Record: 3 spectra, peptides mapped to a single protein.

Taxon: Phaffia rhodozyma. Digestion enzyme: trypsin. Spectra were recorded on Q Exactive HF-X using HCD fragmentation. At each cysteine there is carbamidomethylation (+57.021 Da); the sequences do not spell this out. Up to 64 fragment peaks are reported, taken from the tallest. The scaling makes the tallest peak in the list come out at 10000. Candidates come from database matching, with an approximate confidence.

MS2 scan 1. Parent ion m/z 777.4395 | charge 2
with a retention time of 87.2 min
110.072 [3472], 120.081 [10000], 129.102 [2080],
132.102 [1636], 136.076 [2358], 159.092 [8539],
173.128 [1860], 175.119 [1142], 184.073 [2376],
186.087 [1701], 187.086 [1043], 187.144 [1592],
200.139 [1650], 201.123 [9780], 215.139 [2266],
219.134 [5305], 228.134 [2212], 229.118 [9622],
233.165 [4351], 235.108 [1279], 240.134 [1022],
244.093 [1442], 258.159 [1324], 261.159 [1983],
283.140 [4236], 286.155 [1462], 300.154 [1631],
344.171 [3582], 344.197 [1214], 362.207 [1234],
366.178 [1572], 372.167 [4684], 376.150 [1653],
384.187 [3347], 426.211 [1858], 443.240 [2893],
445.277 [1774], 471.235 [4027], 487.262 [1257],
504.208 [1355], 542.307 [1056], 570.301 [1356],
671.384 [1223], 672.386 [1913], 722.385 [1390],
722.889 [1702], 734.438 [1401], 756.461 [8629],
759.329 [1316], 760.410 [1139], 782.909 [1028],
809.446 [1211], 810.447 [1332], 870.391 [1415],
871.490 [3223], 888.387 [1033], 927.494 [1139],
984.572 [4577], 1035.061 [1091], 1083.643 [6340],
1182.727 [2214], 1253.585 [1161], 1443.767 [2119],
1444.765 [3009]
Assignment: GGAWVVLDPTINLAK [99%]
Assigned peaks: 445.277 = y(4); 756.461 = y(7); 871.490 = y(8); 984.572 = y(9); 1083.643 = y(10); 186.087 = b(3); 372.167 = b(4); 471.235 = b(5); 570.301 = b(6); 129.102 = y(1)-H2O; 200.139 = y(2)-H2O; 201.123 = y(2)-NH3; 344.171 = a(4); 443.240 = a(5); 542.307 = a(6); 159.092 = immonium W

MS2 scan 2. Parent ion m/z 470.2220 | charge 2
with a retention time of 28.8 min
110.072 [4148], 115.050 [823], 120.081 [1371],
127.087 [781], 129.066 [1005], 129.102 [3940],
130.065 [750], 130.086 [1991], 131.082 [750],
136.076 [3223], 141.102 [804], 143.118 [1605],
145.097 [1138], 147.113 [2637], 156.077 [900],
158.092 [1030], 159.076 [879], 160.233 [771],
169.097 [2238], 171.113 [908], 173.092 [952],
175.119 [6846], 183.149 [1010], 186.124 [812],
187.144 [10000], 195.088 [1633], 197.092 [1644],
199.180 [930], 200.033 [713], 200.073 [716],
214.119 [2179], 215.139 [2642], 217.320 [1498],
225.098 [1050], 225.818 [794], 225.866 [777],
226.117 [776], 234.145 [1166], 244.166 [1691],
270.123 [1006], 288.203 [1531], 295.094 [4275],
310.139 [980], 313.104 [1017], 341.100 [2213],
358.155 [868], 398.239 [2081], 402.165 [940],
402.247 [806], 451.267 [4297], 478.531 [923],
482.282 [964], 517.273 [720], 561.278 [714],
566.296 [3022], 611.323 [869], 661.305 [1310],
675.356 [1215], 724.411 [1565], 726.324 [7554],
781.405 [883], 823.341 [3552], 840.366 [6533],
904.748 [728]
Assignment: VNCDYIR [99%]
Assigned peaks: 175.119 = y(1); 288.203 = y(2); 451.267 = y(3); 566.296 = y(4); 726.324 = y(5); 840.366 = y(6); 214.119 = b(2); 158.092 = y(1)-NH3; 823.341 = y(6)-NH3; 197.092 = b(2)-NH3; 186.124 = a(2); 136.076 = immonium Y

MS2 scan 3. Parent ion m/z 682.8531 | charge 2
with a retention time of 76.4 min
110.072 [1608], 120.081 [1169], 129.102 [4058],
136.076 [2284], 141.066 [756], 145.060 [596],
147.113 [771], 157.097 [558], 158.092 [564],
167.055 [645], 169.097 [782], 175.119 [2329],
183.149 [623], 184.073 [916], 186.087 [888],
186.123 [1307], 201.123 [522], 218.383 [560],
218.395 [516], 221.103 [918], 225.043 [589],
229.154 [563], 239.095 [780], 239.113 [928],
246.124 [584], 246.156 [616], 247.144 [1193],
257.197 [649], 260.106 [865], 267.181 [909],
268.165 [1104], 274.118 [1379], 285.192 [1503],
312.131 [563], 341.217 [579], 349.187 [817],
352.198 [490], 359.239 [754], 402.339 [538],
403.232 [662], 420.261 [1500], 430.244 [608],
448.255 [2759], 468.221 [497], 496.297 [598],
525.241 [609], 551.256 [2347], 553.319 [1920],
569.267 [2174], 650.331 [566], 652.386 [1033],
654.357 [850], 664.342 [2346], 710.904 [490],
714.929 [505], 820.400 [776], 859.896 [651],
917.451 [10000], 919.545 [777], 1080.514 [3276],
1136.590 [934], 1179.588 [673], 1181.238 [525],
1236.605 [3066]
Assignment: KGVYPSYFTFR [99%]
Assigned peaks: 175.119 = y(1); 820.400 = y(6); 917.451 = y(7); 1080.514 = y(8); 1179.588 = y(9); 1236.605 = y(10); 186.123 = b(2); 285.192 = b(3); 448.255 = b(4); 158.092 = y(1)-NH3; 169.097 = b(2)-NH3; 267.181 = b(3)-H2O; 268.165 = b(3)-NH3; 430.244 = b(4)-H2O; 257.197 = a(3); 420.261 = a(4); 129.102 = int(GV-CO); 157.097 = int(GV); 120.081 = immonium F; 136.076 = immonium Y

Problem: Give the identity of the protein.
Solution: Acetyl CoA carboxylase (A0A0F7SL53).